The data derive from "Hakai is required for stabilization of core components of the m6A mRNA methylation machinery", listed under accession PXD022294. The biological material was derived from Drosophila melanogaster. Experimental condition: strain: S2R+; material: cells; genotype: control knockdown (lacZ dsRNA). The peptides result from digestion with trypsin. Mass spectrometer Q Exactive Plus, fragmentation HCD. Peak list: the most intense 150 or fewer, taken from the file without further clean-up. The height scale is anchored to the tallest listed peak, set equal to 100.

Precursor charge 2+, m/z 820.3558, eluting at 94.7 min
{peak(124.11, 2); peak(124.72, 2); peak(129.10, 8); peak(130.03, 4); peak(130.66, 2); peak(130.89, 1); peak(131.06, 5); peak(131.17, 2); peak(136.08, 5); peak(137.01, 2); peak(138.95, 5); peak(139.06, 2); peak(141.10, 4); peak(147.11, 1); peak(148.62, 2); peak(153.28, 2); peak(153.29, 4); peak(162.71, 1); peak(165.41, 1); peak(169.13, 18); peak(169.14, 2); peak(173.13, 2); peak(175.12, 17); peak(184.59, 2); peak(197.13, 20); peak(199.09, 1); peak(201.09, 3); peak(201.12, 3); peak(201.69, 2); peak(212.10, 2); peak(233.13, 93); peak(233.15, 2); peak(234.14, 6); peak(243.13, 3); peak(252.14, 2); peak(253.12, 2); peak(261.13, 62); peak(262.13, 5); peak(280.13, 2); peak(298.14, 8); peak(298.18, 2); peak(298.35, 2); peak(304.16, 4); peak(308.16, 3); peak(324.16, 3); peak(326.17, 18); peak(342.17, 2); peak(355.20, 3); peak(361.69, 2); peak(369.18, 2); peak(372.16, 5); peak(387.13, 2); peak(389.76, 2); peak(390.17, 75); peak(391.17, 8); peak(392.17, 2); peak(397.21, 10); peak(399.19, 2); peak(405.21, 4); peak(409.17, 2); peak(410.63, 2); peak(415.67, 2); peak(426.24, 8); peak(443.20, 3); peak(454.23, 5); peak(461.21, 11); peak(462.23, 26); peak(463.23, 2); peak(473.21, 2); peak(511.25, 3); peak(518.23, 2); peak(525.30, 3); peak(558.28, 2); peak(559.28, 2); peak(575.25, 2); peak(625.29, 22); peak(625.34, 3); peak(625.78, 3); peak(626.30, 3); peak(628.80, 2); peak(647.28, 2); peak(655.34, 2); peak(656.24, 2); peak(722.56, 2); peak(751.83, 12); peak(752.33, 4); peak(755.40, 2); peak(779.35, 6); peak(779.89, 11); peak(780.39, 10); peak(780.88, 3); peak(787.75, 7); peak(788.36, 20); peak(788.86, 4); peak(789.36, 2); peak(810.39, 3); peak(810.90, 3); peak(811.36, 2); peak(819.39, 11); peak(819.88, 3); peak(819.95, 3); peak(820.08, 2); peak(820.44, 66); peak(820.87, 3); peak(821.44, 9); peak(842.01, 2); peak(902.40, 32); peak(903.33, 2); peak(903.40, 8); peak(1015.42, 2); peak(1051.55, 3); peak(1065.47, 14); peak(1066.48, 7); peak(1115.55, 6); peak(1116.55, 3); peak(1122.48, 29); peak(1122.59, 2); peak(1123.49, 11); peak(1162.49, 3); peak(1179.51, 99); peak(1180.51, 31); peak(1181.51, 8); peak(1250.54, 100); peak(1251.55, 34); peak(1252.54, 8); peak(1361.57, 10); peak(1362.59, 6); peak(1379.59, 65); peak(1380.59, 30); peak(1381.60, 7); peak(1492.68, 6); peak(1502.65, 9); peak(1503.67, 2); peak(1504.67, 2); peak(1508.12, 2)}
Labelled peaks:
- 175.12: y1
- 304.16: y2
- 405.21: y3
- 462.23: y4
- 625.29: y5
- 788.36: y6
- 902.40: y7
- 1065.47: y8
- 1122.48: y9
- 1179.51: y10
- 1250.54: y11
- 625.78: y11++
- 1379.59: y12
- 1492.68: y13
- 261.13: b2
- 390.17: b3
- 461.21: b4
- 518.23: b5
- 575.25: b6
- 1015.42: b9
- 1361.57: y12-H2O
- 197.13: b2-CH4SO
- 326.17: b3-CH4SO
- 372.16: b3-H2O
- 397.21: b4-CH4SO
- 443.20: b4-H2O
- 454.23: b5-CH4SO
- 511.25: b6-CH4SO
- 233.13: a2
- 811.36: parent-H2O++
- 201.09: EA internal
- 243.13: LE internal
- 136.08: Imm-Y
- 234.14: a2 isotope
- 262.13: b2 isotope
- 391.17: b3 isotope
- 463.23: y4 isotope
- 626.30: y5 isotope
- 789.36: y6 isotope
- 903.40: y7 isotope
- 1066.48: y8 isotope
- 1123.49: y9 isotope
- 1180.51: y10 isotope
- 1181.51: y10 2nd isotope
- 1251.55: y11 isotope
- 1252.54: y11 2nd isotope
- 1380.59: y12 isotope
- 1381.60: y12 2nd isotope
Peptide: M[+15.9949]LEAGGYNYYGTER
Estimated confidence: near certain, 99%
Modifications: oxidation on M1; Molecular formula: C71H102N18O25S; Error: -0.8 ppm; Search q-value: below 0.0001; Protein: DNA-directed RNA polymerase I subunit RPA2 (Polr1B, P20028); Protein's organism: Drosophila melanogaster; Measured neutral mass: 1638.697 Da; Order taken from the database: none